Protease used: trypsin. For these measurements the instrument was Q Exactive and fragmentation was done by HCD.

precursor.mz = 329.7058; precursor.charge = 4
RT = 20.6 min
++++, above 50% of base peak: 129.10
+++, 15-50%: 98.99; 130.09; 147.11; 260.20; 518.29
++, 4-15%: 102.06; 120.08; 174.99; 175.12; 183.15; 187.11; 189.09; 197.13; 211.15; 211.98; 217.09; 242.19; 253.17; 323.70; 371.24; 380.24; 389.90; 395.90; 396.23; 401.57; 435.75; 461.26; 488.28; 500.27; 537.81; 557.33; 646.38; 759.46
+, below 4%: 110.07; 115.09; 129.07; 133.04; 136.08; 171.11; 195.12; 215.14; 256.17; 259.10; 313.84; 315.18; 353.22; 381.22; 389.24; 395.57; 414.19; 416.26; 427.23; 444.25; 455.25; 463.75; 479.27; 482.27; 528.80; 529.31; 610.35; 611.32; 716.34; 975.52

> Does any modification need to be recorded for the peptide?
Nope.

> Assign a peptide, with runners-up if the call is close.
LKVSELKEELK
Posterior probability: 0.99

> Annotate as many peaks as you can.
129.10 y1-H2O; 147.11 y1; 260.20 y2; 130.09 y1-NH3; 518.29 y4; 380.24 y6(2+); 488.28 y8(2+); 646.38 y5; 102.06 imm E; 242.19 b2; 500.27 y4-H2O; 537.81 y9(2+); 435.75 y7-H2O(2+); 371.24 y3-H2O; 401.57 y10(3+); 323.70 y5(2+); 557.33 b5; 759.46 y6; 479.27 y8-H2O(2+); 315.18 y5-NH3(2+); 389.24 y3; 528.80 b9(2+)

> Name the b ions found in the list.
b2, b5 and b9.

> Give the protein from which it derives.
Heterogeneous nuclear ribonucleoprotein U (HNRNPU, Q00839), residues 11 to 21.